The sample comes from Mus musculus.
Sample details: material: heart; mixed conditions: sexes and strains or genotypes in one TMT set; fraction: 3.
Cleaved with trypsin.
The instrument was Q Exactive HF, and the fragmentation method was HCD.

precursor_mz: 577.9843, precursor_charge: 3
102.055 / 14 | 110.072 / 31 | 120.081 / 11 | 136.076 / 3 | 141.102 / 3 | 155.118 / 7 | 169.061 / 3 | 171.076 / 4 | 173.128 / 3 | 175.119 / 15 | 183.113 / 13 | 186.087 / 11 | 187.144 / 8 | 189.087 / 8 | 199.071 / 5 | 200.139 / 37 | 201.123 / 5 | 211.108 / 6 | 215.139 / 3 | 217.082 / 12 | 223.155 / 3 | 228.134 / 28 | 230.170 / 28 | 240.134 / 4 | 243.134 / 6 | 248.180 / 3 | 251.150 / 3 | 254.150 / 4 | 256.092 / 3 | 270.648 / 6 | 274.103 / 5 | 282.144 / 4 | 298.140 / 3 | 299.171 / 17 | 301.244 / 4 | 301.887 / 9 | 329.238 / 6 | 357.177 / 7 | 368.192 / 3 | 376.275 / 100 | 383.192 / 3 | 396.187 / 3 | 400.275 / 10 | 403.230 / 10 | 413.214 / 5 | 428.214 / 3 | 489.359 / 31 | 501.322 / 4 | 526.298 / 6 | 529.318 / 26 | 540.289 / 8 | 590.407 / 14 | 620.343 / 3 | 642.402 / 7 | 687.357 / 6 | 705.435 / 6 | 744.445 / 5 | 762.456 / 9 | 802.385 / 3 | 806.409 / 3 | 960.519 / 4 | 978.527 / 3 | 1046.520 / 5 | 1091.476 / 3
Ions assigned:
y1: 376.275
y2: 489.359
y3: 590.407
y4: 705.435
y5: 762.456
y7: 978.527
b2: 228.134
b3: 299.171
b4: 413.214
b5: 526.298
y5-H2O: 744.445
y7-H2O: 960.519
b2-NH3: 211.108
b3-NH3: 282.144
b4-NH3: 396.187
a2: 200.139
internal-AN: 186.087
internal-TI-CO: 187.144
internal-SE-CO: 189.087
internal-SE-H2O: 199.071
internal-TI: 215.139
internal-SE: 217.082
internal-LE: 243.134
internal-SEG-H2O: 256.092
internal-SEG: 274.103
internal-NLE: 357.177
internal-ANLE: 428.214
imm(E): 102.055
tag ion: 230.170
Proposed peptide: NLANLEVSEGDTIK[+229.1629]
Est. probability: 99%
Competing matches: none close
PTMs: a TMT 6/10/11-plex tag on K14; Backbone bonds with an ion: 10 of 13; Protein: Titin (Ttn, A2ASS6); Location: 14257-14270; Organism: Mus musculus; Measured neutral mass: 1730.931 Da